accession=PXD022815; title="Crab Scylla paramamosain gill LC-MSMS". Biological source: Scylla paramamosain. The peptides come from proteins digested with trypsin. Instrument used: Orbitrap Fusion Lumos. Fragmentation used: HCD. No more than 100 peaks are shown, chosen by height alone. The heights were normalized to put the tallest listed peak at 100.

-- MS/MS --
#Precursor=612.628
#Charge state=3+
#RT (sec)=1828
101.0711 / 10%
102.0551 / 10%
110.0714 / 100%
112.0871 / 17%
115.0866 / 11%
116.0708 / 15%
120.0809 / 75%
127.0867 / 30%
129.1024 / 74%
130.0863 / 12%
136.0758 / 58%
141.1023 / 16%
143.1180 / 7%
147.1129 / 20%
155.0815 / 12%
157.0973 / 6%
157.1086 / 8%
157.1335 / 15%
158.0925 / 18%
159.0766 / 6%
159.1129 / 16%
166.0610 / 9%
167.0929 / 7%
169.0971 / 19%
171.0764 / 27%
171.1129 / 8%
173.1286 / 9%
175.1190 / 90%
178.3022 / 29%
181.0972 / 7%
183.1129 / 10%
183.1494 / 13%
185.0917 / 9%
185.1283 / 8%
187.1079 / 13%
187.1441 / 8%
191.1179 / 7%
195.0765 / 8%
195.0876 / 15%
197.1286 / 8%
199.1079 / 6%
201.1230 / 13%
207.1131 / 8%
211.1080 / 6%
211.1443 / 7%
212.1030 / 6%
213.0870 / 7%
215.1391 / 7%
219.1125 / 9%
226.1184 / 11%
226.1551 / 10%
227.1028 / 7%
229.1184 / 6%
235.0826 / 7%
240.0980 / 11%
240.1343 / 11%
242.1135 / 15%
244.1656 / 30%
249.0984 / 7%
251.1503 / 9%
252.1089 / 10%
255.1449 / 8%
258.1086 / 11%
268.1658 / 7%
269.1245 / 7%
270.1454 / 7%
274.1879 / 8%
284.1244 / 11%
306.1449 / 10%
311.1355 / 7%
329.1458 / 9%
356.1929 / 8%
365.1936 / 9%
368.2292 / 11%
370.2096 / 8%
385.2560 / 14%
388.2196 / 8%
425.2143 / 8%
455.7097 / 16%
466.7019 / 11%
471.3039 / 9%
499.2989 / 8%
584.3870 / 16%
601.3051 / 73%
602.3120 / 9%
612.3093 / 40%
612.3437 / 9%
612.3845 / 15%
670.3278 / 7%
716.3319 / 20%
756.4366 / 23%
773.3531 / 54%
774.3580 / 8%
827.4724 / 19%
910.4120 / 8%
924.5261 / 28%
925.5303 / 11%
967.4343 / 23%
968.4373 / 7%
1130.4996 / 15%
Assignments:
y1+ 175.12
y7+ 601.31
y8+ 716.33
y9+ 773.35
y10+ 910.41
y10++ 455.71
y11+ 967.43
y12+ 1130.50
b2+ 187.11
y1-H2O+ 157.11
y1-NH3+ 158.09
y3-NH3+ 356.19
y4-NH3++ 207.11
b2-H2O+ 169.10
b3-H2O+ 270.15
a2+ 159.11
internal GGP 212.10
internal GHG 252.11
internal GGGP 269.12
internal SAF 306.14
imm(H) 110.07
imm(R-NH3) 112.09
imm(F) 120.08
imm(Y) 136.08
y7+ isotope 602.31
y9+ isotope 774.36
y11+ isotope 968.44
Suggested sequence: VSTSAFLYGHGDGGGGPTR - 90%
Modified residues: none
Formula: C79H118N24O27
Theoretical neutral mass: 1834.8598 Da
Cleavages seen: 8 of 18
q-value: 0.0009
Residues whose order the peaks leave open: V1-S2, T3-L7, G13-T18